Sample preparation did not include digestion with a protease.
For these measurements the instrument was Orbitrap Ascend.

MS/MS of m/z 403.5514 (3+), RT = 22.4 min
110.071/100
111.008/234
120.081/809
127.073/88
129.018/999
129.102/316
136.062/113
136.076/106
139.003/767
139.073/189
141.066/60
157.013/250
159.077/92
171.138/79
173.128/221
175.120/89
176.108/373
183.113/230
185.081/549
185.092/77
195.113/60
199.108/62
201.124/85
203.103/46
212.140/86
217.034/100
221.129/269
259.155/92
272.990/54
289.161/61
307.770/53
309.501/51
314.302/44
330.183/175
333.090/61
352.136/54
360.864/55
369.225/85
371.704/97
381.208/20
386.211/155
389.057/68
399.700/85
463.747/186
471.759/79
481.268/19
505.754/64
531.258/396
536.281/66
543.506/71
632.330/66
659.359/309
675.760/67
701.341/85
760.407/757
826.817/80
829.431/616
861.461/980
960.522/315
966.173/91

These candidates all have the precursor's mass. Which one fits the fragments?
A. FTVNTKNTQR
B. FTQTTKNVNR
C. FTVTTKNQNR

Chosen: C (FTVTTKNQNR).

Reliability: 99%
Assignments: 120.081 imm F, 175.120 y1, 221.129 a2, 289.161 y2, 330.183 y5 2+, 371.704 y6-H2O 2+, 471.759 y8-H2O 2+, 531.258 y4, 659.359 y5, 760.407 y6, 861.461 y7, 960.522 y8